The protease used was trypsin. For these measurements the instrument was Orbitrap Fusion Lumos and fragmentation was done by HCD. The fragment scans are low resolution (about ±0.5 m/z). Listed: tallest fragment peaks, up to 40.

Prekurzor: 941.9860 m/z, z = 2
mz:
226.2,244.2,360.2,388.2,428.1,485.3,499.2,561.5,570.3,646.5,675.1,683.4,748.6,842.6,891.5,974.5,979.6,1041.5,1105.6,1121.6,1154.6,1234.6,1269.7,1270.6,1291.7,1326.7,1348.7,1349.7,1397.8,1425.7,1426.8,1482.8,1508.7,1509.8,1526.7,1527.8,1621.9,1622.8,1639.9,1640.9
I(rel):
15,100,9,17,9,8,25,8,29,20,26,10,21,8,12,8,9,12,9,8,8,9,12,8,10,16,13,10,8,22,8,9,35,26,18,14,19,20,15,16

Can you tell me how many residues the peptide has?
Number of residues: 17.

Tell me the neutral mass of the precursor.
1881.957 Da; that is (m/z − 1.00728) times 2.

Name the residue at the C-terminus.
Lysine, written K.

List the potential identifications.
[-17.0265]-QYIFGPNTHLDGVTIPK
Reliability: very high

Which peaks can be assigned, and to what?
226.2 is y2-H2O, 244.2 is y2, 360.2 is a3, 388.2 is b3, 646.5 is y12++, 675.1 is y13++, 748.6 is y14++, 842.6 is y8, 979.6 is y9, 1041.5 is b9, 1154.6 is b10, 1269.7 is b11, 1270.6 is b11 isotope, 1291.7 is y12, 1326.7 is b12, 1348.7 is y13, 1349.7 is y13 isotope, 1425.7 is b13, 1426.8 is b13 isotope, 1508.7 is b14-H2O, 1509.8 is b14-H2O isotope, 1526.7 is b14, 1527.8 is b14 isotope, 1621.9 is b15-H2O, 1639.9 is b15, 1640.9 is b15 isotope

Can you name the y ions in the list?
y2, y8, y9, y12, y13 and y14.